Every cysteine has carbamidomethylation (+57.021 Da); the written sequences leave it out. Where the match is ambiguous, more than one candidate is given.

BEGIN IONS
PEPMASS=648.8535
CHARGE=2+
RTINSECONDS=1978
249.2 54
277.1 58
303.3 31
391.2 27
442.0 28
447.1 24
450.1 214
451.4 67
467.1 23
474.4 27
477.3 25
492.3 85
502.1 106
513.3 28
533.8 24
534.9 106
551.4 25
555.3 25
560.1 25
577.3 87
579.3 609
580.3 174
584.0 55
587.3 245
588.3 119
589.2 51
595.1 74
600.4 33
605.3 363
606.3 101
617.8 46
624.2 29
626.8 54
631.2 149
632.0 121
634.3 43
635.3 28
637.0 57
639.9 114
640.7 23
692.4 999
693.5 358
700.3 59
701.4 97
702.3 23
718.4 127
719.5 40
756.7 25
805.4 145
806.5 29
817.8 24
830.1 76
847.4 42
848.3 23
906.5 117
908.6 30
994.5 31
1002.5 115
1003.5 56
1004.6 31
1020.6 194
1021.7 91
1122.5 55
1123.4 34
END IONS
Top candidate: IYNTLIEFQR
Assignment confidence: 99%
Modified residues: none
Formula: C60H93N15O17
Calculated mass: 1295.6874 Da
Precursor error: +3.9 ppm
Explained intensity: 74%
Cleavages seen: 8 of 9
Organism: Trypanosoma brucei
Measured neutral mass: 1295.692 Da
Marked peaks: a2 = 249.2, b2 = 277.1, b3 = 391.2, y3 = 450.1, b4 = 492.3, a5 = 577.3, y4 = 579.3, y4 iso1 = 580.3, b5-H2O = 587.3, b5 = 605.3, b5 iso1 = 606.3, p-H2O^2+ = 639.9, y5 = 692.4, y5 iso1 = 693.5, b6-H2O = 700.3, b6-NH3 = 701.4, b6-NH3 iso1 = 702.3, b6 = 718.4, b6 iso1 = 719.5, y6 = 805.4, y6 iso1 = 806.5, b7 = 847.4, b7 iso1 = 848.3, y7 = 906.5, b8 = 994.5, y8-H2O = 1002.5, y8 = 1020.6, y8 iso1 = 1021.7, b9 = 1122.5, b9 iso1 = 1123.4

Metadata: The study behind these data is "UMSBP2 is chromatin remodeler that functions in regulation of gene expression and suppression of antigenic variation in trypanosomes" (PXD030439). Sample origin: Trypanosoma brucei. Recorded for this sample: material: cell lysate; treatment: affinity pull-down with TbUMSBP2 bait; extract: high-salt eluate, SDS-PAGE gel band, tryptic digest. Enzymatic digestion was performed using trypsin. Note that the data were acquired on LTQ Orbitrap with CID fragmentation. MS2 resolution: low (0.5 m/z tolerance).